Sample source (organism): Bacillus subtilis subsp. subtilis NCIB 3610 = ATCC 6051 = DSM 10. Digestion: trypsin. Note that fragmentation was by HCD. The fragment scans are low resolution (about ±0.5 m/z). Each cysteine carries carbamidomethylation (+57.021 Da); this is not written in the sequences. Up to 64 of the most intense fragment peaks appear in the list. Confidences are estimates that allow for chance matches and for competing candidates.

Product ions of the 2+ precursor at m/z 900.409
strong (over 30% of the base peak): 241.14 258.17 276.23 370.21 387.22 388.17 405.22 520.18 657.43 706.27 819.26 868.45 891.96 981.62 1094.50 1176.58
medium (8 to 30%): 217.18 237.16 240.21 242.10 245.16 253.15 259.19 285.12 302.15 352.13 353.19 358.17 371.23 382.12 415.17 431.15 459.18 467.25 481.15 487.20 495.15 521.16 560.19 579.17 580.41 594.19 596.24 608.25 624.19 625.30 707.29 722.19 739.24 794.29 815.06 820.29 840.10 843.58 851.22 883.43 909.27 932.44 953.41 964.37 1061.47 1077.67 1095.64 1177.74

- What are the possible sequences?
  * NGSEVHDEIIWDEEK [near certain]

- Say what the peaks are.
  * 706.27 = y5
* 981.62 = b9
* 868.45 = b8
* 520.18 = y4
* 657.43 = y10^2
* 1094.50 = b10
* 1176.58 = y9
* 276.23 = y2
* 370.21 = b4-H2O or b7^2
* 819.26 = y6
* 241.14 = b3-H2O
* 405.22 = y3
* 707.29 = y5+i
* 624.19 = b6
* 739.24 = b7
* 1061.47 = y8
* 1177.74 = y9+i
* 932.44 = y7
* 1095.64 = b10+i
* 596.24 = a6
* 964.37 = b9-NH3
* 851.22 = b8-NH3
* 487.20 = b5
* 843.58 = y14^2
* 820.29 = y6+i
* 815.06 = y13^2
* 459.18 = a5
* 625.30 = b6+i
* 722.19 = b7-NH3
* 521.16 = y4+i